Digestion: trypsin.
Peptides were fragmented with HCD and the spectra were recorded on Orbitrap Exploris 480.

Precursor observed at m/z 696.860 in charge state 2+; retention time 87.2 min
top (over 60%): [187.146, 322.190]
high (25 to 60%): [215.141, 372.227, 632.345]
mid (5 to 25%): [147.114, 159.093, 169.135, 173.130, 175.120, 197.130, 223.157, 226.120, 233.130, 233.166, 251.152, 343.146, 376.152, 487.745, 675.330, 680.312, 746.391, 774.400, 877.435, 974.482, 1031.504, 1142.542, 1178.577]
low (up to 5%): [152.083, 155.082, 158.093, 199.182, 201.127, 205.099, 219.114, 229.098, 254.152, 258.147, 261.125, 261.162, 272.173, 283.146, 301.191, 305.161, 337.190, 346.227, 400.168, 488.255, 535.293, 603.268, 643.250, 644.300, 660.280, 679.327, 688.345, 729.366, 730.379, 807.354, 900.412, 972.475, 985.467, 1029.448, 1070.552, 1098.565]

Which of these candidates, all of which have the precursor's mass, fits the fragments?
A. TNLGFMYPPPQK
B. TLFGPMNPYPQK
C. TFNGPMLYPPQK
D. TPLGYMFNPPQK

B fits best. The matched b and y ions number 2 for A, 11 for B, 3 for C and 3 for D.

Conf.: 99%
Labelled peaks: 147.114 is y1+; 155.082 is internal GP; 187.146 is a2+; 197.130 is b2-H2O+; 205.099 is internal FG; 215.141 is b2+; 226.120 is internal PQ; 233.130 is internal PY-CO; 233.166 is internal LF-CO; 258.147 is y2-NH3+; 261.125 is internal PY; 261.162 is internal LF; 343.146 is internal PMN; 372.227 is y3+; 400.168 is internal GPMN; 487.745 is y8++; 535.293 is y4+; 603.268 is internal PMNPY; 632.345 is y5+; 688.345 is precursor-NH3++; 729.366 is y6-NH3+; 746.391 is y6+; 877.435 is y7+; 974.482 is y8+; 1031.504 is y9+; 1178.577 is y10+